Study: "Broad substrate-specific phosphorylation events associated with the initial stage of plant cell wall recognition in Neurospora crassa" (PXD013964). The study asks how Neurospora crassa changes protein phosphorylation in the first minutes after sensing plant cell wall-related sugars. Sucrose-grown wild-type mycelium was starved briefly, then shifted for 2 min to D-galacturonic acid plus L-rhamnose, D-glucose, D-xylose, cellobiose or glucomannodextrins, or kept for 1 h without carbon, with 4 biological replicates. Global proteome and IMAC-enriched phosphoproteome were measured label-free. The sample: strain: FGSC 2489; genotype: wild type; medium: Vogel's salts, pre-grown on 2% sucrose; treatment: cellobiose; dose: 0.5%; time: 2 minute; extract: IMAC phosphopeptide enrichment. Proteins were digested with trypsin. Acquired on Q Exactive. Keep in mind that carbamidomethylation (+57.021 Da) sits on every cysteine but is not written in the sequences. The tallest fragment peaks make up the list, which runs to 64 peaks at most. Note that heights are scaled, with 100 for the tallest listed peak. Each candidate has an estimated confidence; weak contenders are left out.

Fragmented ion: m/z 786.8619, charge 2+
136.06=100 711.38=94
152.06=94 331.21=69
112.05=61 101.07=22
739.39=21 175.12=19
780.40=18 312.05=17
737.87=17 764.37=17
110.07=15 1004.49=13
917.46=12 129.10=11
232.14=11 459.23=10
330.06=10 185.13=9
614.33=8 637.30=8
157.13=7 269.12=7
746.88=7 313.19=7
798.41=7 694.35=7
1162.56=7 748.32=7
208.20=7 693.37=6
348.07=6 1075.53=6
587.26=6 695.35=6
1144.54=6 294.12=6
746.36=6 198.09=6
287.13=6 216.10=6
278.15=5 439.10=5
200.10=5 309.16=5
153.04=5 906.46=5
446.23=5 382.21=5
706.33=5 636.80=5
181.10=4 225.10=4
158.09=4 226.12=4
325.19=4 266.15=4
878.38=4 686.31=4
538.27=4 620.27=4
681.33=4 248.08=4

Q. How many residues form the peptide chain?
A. 15 residues in total.

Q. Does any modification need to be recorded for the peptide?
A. Yes, list phosphorylation on S8.

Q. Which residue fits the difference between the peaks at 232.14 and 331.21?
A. Observed difference: 99.07. Matching residue: valine (V). Residue mass: 99.07.

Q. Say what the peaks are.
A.
mz,ion
175.12,y1 +R
232.14,y2 +G
331.21,y3 +V
446.23,y4 +D
614.33,y6 +PA
711.38,y7 +P
878.38,y8 +S(ph)
587.26,y11²⁺ +ASH
185.13,b2 +LA
313.19,b3 +Q
695.35,b7
158.09,y1-NH3
693.37,y7-H2O
694.35,y7-NH3
780.40,y8-H3PO4
917.46,y9-H3PO4
459.23,y9-H3PO4²⁺
1004.49,y10-H3PO4
1075.53,y11-H3PO4
538.27,y11-H3PO4²⁺
1162.56,y12-H3PO4
681.33,y14-H3PO4²⁺
382.21,b4-H2O
764.37,b8-H3PO4
1144.54,b12-H3PO4
157.13,a2
737.87,precursor-H3PO4²⁺
198.09,internal-QS-H2O
200.10,internal-AQ
216.10,internal-QS
225.10,internal-SH
266.15,internal-PPA
269.12,internal-AQS-H2O
287.13,internal-AQS
101.07,imm Q
110.07,imm H

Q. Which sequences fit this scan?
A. LAQSASHS(ph)PPADVGR
Estimated probability: 99%

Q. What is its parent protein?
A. Nitrogen catabolic enzyme regulatory protein (nit-2, P19212), residues 688 to 702.